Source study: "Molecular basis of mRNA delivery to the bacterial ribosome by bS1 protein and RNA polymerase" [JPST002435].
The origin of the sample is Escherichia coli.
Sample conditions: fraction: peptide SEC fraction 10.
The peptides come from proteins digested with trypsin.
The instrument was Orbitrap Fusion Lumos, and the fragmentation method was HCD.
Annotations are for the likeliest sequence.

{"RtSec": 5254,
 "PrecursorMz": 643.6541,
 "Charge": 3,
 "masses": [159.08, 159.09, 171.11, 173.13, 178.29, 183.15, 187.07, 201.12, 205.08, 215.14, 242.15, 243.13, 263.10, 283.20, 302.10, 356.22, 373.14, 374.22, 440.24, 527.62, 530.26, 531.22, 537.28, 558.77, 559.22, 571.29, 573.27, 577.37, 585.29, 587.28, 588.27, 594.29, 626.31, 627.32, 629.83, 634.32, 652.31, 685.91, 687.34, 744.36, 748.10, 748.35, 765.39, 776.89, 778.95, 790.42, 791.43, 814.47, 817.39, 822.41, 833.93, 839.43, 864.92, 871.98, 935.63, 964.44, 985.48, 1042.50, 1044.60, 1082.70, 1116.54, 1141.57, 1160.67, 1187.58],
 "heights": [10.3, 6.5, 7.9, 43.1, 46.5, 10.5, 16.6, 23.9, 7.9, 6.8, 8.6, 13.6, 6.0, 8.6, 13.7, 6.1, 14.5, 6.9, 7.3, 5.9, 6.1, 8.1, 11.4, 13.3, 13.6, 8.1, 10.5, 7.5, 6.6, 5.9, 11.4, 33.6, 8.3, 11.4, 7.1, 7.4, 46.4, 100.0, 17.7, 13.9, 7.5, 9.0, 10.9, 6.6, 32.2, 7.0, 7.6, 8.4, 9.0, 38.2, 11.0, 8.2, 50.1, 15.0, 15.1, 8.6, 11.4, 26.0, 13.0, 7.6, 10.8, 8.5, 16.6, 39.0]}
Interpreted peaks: 374.22 y3 +AQR, 537.28 y4 +Y, 652.31 y5 +D, 765.39 y6 +I, 822.41 y7 +G, 985.48 y8 +Y, 1042.50 y9 +G, 1141.57 y10 +V, 571.29 y10^2, 864.92 y15^2, 201.12 b2 +SI, 173.13 a2, 588.27 internal PDEFV, 687.34 internal PDEFVV
Possible peptides:
- SIPDEFVVGYGIDYAQR: 99%
Mods: none | Chemical formula: C88H129N21O28 | Matched intensity: 32% | Observed mass: 1927.940 Da | Peptide ends: one end was not made by the enzyme